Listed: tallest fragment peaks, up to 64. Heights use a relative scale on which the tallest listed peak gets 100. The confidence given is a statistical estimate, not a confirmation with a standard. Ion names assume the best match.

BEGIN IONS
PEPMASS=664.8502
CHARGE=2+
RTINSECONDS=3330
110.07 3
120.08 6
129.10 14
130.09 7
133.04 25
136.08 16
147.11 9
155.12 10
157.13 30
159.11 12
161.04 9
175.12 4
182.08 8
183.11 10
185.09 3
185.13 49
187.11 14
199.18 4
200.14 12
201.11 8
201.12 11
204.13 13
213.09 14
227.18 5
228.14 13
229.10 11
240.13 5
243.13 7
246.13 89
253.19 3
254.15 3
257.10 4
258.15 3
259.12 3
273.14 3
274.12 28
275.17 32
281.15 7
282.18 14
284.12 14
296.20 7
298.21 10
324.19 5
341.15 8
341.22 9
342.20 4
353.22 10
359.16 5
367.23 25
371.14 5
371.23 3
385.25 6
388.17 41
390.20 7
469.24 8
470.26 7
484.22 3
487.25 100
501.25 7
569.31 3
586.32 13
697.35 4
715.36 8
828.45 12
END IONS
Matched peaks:
- y1-H2O, 129.10
- y1-NH3, 130.09
- a1, 133.04
- y1, 147.11
- internal PD-CO, 185.09
- y2-NH3, 187.11
- internal LL-CO, 199.18
- internal LN-CO, 200.14
- y2, 204.13
- internal PD, 213.09
- internal LL, 227.18
- internal LN, 228.14
- internal LE, 243.13
- a2, 246.13
- y3-NH3, 258.15
- b2, 274.12
- y3, 275.17
- internal PDA, 284.12
- internal LEV-H2O, 324.19
- internal PDAG, 341.15
- internal LNL, 341.22
- internal LEV, 342.20
- b3-NH3, 371.14
- b3, 388.17
- y4, 390.20
- y5-H2O, 469.24
- internal NLLE, 470.26
- b4-NH3, 484.22
- y5, 487.25
- b4, 501.25
- y6, 586.32
- y7-H2O, 697.35
- y7, 715.36
- y8, 828.45
Peptide candidates:
1. C(+57.02)LNLLEVPDAGK, probability 0.99
Modifications: carbamidomethylation on C1; Molecular formula: C57H97N15O19S; Error: +4.0 ppm; Explained intensity: 65%; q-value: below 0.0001

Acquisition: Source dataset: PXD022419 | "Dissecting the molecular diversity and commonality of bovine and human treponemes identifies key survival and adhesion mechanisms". Recorded for this sample: material: cell pellet. Proteins were cut into peptides with trypsin. The mass spectrometer used for acquisition was Q Exactive.